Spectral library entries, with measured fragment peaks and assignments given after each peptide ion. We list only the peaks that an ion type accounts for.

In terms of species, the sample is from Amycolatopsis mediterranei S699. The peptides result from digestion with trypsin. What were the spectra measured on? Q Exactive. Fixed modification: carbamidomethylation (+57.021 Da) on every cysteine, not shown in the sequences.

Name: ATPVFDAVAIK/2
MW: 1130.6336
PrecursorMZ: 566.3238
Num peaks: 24
84.081 11 imm K-NH3
86.097 40 imm L/I
120.081 12 imm F
129.102 11 y1-H2O
130.086 4 y1-NH3
145.097 24 a2
147.112 16 y1
155.081 3 b2-H2O
169.133 77 internal-PV-CO
173.092 18 b2
197.128 39 internal-PV
260.195 10 y2
331.233 11 y3
430.300 3 y4
433.209 3 internal-VFDA
459.222 10 internal-PVFD
480.280 52 y9^2
501.336 11 y5
530.260 4 internal-PVFDA
616.364 12 y6
629.323 5 internal-PVFDAV
763.433 100 y7
862.501 27 y8
959.555 22 y9
P(correct): 0.99

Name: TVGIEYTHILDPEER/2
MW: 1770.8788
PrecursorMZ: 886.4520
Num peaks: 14
171.112 5 internal-GI
173.128 17 a2
175.119 8 y1
258.145 22 b3
304.162 16 y2
530.256 100 y4
758.364 8 y6
871.445 8 y7
877.926 7 parent-NH3^2
1008.499 16 y8
1109.553 13 y9
1242.626 15 b11
1272.610 5 y10
1401.639 7 y11
P(correct): 0.90

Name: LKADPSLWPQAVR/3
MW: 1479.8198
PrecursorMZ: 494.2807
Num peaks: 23
159.091 76 imm W
175.119 17 y1
201.122 2 internal-SL
226.118 6 internal-PQ
277.158 3 y5-NH3^2
285.671 28 y5^2
297.155 6 internal-PQA
345.225 12 y3
370.195 2 y6-NH3^2
396.224 2 internal-PQAV
428.249 8 b4
456.252 2 b8^2
473.283 16 y4
553.311 3 y5-NH3
560.293 19 b10-NH3^2
570.335 100 y5
594.326 7 b6-H2O
612.334 10 b6
697.424 2 a7
707.402 3 b7-H2O
725.417 30 b7
756.414 8 y6
911.495 3 b8
P(correct): 0.99

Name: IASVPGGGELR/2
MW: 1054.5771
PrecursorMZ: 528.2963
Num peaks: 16
86.097 79 imm L/I
157.133 36 a2
159.113 17 internal-SV-CO
175.118 13 y1
185.128 60 b2
187.107 4 internal-SV
254.150 72 b3-H2O
272.160 37 b3
288.202 12 y2
343.185 21 y7^2
353.217 15 b4-H2O
398.167 4 internal-PGGGE
531.289 4 y5
588.308 10 y6
685.362 100 y7
871.465 8 y9
P(correct): 0.99

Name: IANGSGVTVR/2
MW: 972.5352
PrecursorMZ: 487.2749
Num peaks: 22
72.081 9 imm V
74.061 3 imm T
86.097 100 imm L/I
87.055 6 imm N
157.133 29 a2
158.092 2 y1-NH3
175.119 18 y1
185.128 22 b2
244.130 1 internal-SGV
257.162 2 y2-NH3
274.186 3 y2
375.234 7 y3
426.200 2 b5-NH3
474.298 2 y4
531.324 12 y5
618.357 7 y6
675.378 19 y7
771.412 2 y8-H2O
772.389 6 y8-NH3
789.420 39 y8
843.435 7 y9-NH3
860.457 19 y9
P(correct): 0.99